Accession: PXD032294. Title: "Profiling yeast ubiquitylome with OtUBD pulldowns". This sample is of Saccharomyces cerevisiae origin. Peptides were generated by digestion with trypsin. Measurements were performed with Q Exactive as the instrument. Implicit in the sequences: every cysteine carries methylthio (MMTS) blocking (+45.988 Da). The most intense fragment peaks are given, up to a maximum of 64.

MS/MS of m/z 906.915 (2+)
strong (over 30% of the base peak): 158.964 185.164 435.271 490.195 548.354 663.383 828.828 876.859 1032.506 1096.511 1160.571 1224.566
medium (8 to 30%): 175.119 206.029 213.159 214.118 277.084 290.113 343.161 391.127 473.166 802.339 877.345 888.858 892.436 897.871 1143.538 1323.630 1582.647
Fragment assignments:
ion	m/z
y1	175.119
y3	435.271
y4	548.354
y5	663.383
y9	1096.511
y10	1224.566
y11	1323.630
b2	214.118
b3	343.161
b4	490.195
y9-CH4SO	1032.506
y10-CH4SO	1160.571
b4-NH3	473.166
int EM[Oxidation]	277.084
int NEM[Oxidation]	391.127
Best match: VNEM[Oxidation]VQGM[Oxidation]NDDIFIR
Match probability: 0.99
Competing matches: none close
Molecular formula: C75H121N21O27S2
Monoisotopic mass: 1811.8182 Da
Intensity explained: 62%
Backbone bonds with an ion: 9 of 14
Source protein: Proteasome component ECM29 (ECM29, P38737)
Position in protein: 662-676
Neutral mass: 1811.815 Da
Order not fixed by the main ion series: V1-N2, G7-D10, F13-I14